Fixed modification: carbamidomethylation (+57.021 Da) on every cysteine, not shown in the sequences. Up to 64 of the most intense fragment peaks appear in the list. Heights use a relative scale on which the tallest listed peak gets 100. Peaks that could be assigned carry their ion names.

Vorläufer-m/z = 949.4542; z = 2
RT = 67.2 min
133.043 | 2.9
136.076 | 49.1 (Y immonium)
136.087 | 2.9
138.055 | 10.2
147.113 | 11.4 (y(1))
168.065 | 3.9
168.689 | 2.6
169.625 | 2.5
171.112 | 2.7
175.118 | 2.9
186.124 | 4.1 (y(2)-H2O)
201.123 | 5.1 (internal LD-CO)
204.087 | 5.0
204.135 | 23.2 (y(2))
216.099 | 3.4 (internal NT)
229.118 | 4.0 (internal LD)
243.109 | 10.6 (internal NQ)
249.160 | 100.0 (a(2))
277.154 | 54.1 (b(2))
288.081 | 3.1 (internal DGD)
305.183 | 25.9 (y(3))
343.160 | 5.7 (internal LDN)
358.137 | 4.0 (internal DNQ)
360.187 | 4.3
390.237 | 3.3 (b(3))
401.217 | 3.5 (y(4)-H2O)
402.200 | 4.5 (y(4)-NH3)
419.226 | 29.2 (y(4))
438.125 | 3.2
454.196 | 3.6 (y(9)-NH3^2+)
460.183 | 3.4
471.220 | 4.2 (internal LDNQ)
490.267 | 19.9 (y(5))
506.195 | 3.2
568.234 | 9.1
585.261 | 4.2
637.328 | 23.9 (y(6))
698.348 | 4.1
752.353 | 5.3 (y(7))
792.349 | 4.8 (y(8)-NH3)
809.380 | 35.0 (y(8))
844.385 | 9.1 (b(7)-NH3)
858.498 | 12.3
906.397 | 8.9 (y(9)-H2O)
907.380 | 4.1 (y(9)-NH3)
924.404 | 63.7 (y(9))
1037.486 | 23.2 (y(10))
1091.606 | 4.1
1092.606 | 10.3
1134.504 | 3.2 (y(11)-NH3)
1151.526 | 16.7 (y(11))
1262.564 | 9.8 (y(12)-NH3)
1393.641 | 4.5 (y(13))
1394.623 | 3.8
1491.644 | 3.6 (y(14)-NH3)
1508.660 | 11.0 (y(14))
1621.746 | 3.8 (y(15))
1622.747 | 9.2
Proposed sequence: YILDNQNLDGDFANTGK
Confidence: confident, 99%
Alternatives: n/a
Molecular formula: C82H124N22O30
Explained intensity: 85%
Bonds covered: 14 of 16
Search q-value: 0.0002
From protein: Uncharacterized protein (DPMN_108715, A0A9D4K9F4)
Protein positions: 1075-1091
Residues the ladder does not order: Y1-I2, N5-Q6

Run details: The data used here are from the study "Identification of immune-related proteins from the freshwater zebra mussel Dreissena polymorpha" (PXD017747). The sample originates from Dreissena polymorpha. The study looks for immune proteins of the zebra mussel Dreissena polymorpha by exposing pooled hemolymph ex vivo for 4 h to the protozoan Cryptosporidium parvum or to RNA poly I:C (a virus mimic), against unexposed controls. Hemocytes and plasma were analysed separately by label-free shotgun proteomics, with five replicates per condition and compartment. The proteins had been digested by trypsin. The measurements were made on Q Exactive HF.